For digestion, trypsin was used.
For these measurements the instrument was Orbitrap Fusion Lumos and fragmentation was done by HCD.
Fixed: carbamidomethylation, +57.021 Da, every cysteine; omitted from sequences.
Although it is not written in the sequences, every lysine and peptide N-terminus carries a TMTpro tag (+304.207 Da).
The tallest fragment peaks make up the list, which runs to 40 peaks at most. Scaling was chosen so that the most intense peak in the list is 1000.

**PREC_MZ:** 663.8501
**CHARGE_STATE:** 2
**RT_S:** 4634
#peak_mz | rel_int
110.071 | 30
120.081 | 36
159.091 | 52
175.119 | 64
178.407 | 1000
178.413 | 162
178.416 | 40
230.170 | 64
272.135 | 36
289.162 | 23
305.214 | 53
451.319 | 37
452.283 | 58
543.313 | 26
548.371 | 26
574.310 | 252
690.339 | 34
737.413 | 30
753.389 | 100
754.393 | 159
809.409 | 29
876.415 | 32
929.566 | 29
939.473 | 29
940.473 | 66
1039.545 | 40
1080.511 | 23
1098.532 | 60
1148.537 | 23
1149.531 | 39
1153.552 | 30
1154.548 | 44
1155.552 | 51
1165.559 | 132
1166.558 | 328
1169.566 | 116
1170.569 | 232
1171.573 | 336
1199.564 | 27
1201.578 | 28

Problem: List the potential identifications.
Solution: FWDWVGGR
P(correct): 98%

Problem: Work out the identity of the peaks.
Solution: 175.119 y1 | 289.162 y3 | 574.310 y5 | 452.283 b1 | 753.389 b3 | 939.473 b4 | 272.135 y3-NH3 | 120.081 F immonium | 159.091 W immonium | 305.214 whole tag